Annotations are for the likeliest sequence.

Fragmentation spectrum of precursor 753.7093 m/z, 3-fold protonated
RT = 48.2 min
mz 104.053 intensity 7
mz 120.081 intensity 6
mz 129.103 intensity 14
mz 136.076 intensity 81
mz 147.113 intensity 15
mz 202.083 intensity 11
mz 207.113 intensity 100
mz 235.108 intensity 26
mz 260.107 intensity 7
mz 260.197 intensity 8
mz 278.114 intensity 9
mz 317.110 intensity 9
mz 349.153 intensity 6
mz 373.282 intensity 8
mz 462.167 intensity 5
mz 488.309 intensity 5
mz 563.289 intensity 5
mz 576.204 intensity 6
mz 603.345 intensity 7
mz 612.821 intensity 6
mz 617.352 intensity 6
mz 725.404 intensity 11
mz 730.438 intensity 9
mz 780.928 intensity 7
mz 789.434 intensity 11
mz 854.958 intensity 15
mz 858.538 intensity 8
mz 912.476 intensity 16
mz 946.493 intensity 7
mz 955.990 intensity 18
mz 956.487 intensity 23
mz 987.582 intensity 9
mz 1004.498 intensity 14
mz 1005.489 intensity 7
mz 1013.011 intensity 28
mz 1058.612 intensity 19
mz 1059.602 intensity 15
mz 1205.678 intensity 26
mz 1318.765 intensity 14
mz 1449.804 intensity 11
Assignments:
207.11	a2
136.08	immonium Y
1013.01	y17^2
235.11	b2
1205.68	y10
956.49	y16^2 M+1
1058.61	y9
955.99	y16^2
912.48	y15^2
147.11	y1
854.96	y14^2
1004.50	y17-NH3^2
1318.77	y11
129.10	y1-H2O
202.08	int. NS
789.43	y13^2
725.40	y12^2
1449.80	y12
987.58	y8
730.44	y6
278.11	int. YN
317.11	int. NSD
260.20	y2
858.54	y7
373.28	y3
260.11	int. MQ
780.93	y13-NH3^2
104.05	immonium M
603.35	y10^2
617.35	y5
120.08	immonium F
349.15	b3
488.31	y4
462.17	int. SDMQ
Shortlist:
  AYNSDMQMLFAEKIEDLIK | 99%
Modified residues: none; Precursor error: +4.3 ppm; Stretches of unproven order: A1-Y2

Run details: The study's record names Nitratidesulfovibrio vulgaris str. Hildenborough and Methanococcus maripaludis S2. The sample: treatment: monoculture; material: whole cells; medium: CCMA medium, anaerobic, 37 °C; time: stationary phase. Enzyme: trypsin. Instrument: Orbitrap Exploris 480; fragmentation: HCD.